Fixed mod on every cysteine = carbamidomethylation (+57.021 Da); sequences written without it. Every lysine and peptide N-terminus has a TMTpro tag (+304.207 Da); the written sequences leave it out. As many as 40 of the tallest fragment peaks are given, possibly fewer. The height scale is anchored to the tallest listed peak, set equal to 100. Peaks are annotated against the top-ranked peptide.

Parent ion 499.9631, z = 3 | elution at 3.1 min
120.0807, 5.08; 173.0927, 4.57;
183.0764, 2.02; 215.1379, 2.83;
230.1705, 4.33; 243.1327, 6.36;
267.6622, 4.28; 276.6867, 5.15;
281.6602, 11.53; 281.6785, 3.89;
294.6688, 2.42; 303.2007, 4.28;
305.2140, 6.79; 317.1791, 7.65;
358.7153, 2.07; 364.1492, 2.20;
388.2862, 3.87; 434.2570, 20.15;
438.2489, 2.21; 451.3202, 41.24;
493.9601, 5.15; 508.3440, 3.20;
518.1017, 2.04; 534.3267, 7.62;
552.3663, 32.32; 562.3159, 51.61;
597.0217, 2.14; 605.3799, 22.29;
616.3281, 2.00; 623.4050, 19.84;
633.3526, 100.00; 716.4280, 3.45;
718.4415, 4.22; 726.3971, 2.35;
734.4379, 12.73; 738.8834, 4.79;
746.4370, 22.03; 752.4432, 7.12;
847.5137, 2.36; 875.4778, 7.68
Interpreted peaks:
173.0927	int. AT
215.1379	int. LE-CO
243.1327	int. LE
276.6867	y2++
303.2007	y3-H2O++
305.2140	whole tag
434.2570	b1+
451.3202	y1+
493.9601	prec-H2O+++
552.3663	y2+
562.3159	b2+
616.3281	b3-NH3+
623.4050	y3+
633.3526	b3+
718.4415	a4+
734.4379	y4-H2O+
746.4370	b4+
752.4432	y4+
847.5137	y5-H2O+
875.4778	b5+
Top hit: EQALEATK [very strong]
Mods: only the fixed ones
Precursor mass error: -1.4 ppm
Cleavages seen: 7 of 7
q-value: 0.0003
From protein: Rhotekin (RTKN, Q9BST9)
Protein's organism: Homo sapiens
Measured neutral mass: 1496.867 Da

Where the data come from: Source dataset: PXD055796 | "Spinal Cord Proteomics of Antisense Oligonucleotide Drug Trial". The sample analysed here came from Homo sapiens. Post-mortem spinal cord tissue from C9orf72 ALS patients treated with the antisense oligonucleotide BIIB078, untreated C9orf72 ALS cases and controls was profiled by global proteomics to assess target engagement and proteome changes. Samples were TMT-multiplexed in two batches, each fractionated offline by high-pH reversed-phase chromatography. Recorded for this sample: run type: fraction series; material: spinal cord tissue; extract: high-pH reversed-phase peptide fraction; fraction: 62. The protein sample was treated with trypsin for digestion. Spectra were acquired by HCD fragmentation; the instrument was Orbitrap Astral.